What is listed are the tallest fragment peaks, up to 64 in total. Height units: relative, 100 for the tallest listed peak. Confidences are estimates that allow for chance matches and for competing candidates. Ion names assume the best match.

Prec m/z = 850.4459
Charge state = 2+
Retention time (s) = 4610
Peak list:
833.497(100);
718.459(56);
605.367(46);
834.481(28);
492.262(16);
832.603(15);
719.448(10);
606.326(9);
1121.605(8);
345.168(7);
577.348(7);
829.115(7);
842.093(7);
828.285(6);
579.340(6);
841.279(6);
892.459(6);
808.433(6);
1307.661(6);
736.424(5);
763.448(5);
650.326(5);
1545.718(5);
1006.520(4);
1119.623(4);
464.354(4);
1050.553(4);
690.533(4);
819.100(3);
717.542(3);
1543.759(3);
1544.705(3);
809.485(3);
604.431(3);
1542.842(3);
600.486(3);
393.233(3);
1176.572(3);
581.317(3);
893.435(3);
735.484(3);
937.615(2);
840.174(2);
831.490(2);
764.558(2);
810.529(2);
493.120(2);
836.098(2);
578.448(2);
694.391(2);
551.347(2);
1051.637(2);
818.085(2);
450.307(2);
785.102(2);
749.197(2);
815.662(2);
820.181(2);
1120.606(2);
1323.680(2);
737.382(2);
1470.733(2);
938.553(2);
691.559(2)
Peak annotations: b1 393.233, y5 581.317, b4 650.326, y6 694.391, b5 763.448, y7 808.433, b6 892.459, b7 1006.520, y9 1050.553, b8 1119.623, y10 1121.605, b9 1176.572, y12 1307.661, b10 1323.680
Assignment: [TMT6plex]-YGEALENIGFTTR
ID confidence: strong
Molecular formula: C73[13C]4H119N18[15N]O24
Theoretical neutral mass: 1698.8780 Da
Mass error: -0.4 ppm
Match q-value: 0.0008
Observed mass: 1698.877 Da
Specificity: one end was not made by the enzyme
Stretches of unproven order: G2-E3, T11-R13

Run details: Sample from Synechococcus elongatus PCC 7942 = FACHB-805. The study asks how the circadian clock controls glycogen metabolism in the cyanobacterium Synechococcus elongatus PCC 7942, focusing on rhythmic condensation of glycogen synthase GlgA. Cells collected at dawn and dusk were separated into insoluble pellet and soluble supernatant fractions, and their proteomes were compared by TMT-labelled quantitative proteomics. Experimental condition: strain: PCC 7942; time: dawn; extract: soluble supernatant fraction. Digest: trypsin. Spectra were acquired by CID fragmentation; the instrument was Orbitrap Fusion Lumos.